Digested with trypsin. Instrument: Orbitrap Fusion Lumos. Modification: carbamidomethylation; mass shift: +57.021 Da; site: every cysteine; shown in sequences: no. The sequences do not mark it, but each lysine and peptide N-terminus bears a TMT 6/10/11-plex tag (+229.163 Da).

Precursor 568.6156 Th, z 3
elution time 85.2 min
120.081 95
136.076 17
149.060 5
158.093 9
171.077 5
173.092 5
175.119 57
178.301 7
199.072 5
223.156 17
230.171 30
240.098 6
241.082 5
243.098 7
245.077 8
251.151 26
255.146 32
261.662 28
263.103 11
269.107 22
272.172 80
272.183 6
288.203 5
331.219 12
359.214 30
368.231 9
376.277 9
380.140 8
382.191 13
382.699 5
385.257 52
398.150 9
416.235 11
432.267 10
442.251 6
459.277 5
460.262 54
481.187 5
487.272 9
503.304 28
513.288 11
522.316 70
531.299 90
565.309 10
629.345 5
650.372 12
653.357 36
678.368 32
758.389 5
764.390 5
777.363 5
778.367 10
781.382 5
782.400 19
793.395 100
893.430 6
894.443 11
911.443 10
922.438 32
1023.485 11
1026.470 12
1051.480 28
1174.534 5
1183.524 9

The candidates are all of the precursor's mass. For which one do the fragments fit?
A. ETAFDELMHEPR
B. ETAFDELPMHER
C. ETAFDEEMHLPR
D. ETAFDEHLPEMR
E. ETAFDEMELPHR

Choose C, ETAFDEEMHLPR. Matched fragment ions of the b and y series: 11 for A, 10 for B, 16 for C, 10 for D and 12 for E.

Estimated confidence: 99%
Peaks accounted for: 175.119 y1; 272.172 y2; 385.257 y3; 522.316 y4; 261.662 y4++; 653.357 y5; 782.400 y6; 911.443 y7; 1026.470 y8; 359.214 b1; 460.262 b2; 531.299 b3; 678.368 b4; 793.395 b5; 922.438 b6; 1051.480 b7; 158.093 y1-NH3; 255.146 y2-NH3; 368.231 y3-NH3; 764.390 y6-H2O; 382.699 y6-H2O++; 893.430 y7-H2O; 442.251 b2-H2O; 513.288 b3-H2O; 331.219 a1; 432.267 a2; 503.304 a3; 650.372 a4; 894.443 a6; 1023.485 a7; 173.092 internal-TA; 223.156 internal-HL-CO; 245.077 internal-DE; 251.151 internal-HL; 263.103 internal-FD; 269.107 internal-MH; 380.140 internal-EMH-H2O; 382.191 internal-MHL; 398.150 internal-EMH; 120.081 F immonium; 230.171 intact tag